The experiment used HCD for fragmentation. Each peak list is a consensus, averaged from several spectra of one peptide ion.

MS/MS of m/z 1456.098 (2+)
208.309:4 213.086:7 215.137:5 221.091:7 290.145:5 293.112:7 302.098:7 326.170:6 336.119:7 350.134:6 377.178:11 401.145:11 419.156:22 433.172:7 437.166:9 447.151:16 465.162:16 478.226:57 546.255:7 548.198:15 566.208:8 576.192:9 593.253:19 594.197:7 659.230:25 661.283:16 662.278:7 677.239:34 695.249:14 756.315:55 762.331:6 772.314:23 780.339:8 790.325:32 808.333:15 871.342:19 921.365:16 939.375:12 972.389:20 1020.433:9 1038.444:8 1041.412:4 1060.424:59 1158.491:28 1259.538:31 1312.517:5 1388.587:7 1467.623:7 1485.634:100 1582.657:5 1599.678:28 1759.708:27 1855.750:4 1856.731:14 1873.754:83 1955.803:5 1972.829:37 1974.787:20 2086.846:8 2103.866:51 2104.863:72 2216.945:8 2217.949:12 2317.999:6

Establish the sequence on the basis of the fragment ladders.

In neutral form, the 2+ precursor at m/z 1456.098 has a mass of 2910.181 Da.

y series, C-terminal residue first, counted from water plus a proton (19.018):
y2 290.145: +271.127 = tentatively D + R, order unknown
y3 377.178: +87.033 = S
y4 478.226: +101.048 = T
y5 593.253: +115.027 = D
y6 756.315: +163.062 = Y
y7 871.342: +115.027 = D
y8 972.389: +101.047 = T
y10 1158.491: +186.102 = tentatively S + V, order unknown
y11 1259.538: +101.047 = T
y12 1388.587: +129.049 = E
y13 1485.634: +97.047 = P
y14 1599.678: +114.044 = N
y ion 1759.708: +160.030 = tentatively C + G, order unknown
y ion 1873.754: +114.046 = N
y ion 1972.829: +99.075 = V
y ion 2103.866: +131.037 = M
y ion 2216.945: +113.079 = L/I
y ion 2317.999: +101.054 = T
The whole peptide (MH+) lies 593.19 above the last y ion, matching a gap (residues unknown)

The b-ion series, read from the N-terminus, with a start of 1.007 (one proton):
b ion 302.098: +301.091 = tentatively D + W, order unknown
b ion 465.162: +163.064 = Y
b ion 695.249: +230.087 = tentatively E + T, order unknown
b ion 808.333: +113.084 = L/I
b ion 939.375: +131.042 = M
b ion 1038.444: +99.069 = V
b ion 1312.517: +274.073 = a gap (residues unknown)

From b 465.162, y 2317.999 and the neutral mass: 129.04 = E

Combined: [gap 301.091]YETLMVN[gap 160.030]NPET[gap 186.102]TDYDTS[gap 271.127]. These steps give only the mass of each gap. Leu and Ile weigh the same, so both are written L.

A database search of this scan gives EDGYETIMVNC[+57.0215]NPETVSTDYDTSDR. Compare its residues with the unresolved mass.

301.091 Da is EDG, whose residues add up to 301.091.
160.030 Da is C[+57.0215], whose residues add up to 160.031.
186.102 Da is VS, whose residues add up to 186.100.
271.127 Da is DR, whose residues add up to 271.128.
The peptide's calculated mass is 2910.181 Da.

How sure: confident, 99%
What each peak is: 290.145 = y2+; 377.178 = y3+; 478.226 = y4+; 593.253 = y5+; 756.315 = y6+; 871.342 = y7+; 972.389 = y8+; 1158.491 = y10+; 1259.538 = y11+; 1388.587 = y12+; 1485.634 = y13+; 1599.678 = y14+; 1759.708 = y15+; 1873.754 = y16+; 1972.829 = y17+; 2103.866 = y18+; 2216.945 = y19+; 2317.999 = y20+; 302.098 = b3+; 465.162 = b4+; 695.249 = b6+; 808.333 = b7+; 939.375 = b8+; 1038.444 = b9+; 1312.517 = b11+; 1041.412 = y9-H2O+; 1467.623 = y13-H2O+; 1582.657 = y14-NH3+; 1855.750 = y16-H2O+; 1856.731 = y16-NH3+; 1955.803 = y17-NH3+; 2086.846 = y18-NH3+; 447.151 = b4-H2O+; 576.192 = b5-H2O+; 677.239 = b6-H2O+; 790.325 = b7-H2O+; 921.365 = b8-H2O+; 1020.433 = b9-H2O+; 437.166 = a4+; 780.339 = a7+; 215.137 = TI internal; 221.091 = GY internal; 293.112 = YE internal; 336.119 = DGY internal; 350.134 = GYE internal; 2104.863 = y18+ isotope; 2217.949 = y19+ isotope